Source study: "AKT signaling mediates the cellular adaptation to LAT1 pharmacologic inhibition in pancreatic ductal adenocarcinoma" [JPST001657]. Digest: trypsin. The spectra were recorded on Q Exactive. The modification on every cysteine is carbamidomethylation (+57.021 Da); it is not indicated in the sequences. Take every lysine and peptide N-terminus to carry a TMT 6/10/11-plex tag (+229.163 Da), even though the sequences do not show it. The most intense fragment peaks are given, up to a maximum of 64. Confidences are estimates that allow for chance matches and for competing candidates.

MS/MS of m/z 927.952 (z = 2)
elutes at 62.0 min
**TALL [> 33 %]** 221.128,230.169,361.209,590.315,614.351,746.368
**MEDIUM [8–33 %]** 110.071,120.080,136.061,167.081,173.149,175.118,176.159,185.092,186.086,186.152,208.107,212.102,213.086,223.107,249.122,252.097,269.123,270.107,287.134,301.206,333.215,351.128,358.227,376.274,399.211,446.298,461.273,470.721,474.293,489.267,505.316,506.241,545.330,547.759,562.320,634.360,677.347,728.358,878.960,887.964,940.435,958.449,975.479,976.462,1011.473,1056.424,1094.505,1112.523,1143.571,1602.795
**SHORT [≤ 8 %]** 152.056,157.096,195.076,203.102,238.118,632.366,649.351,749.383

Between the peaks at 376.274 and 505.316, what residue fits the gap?
Gap 129.042: glutamate (E), residue mass 129.043.

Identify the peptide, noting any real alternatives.
MLAS(ph)PAPEDEEK, 99%

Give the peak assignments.
- 230.169: tag ion
- 614.351: b4-H3PO4
- 361.209: b1
- 474.293: b2
- 975.479: y6
- 376.274: y1
- 545.330: b3
- 333.215: a1
- 878.960: prec-H3PO4++
- 958.449: y6-NH3
- 634.360: y3
- 1143.571: y8
- 505.316: y2
- 446.298: a2
- 749.383: y4

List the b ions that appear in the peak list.
b1, b2 and b3.

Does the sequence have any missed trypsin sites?
Zero missed sites.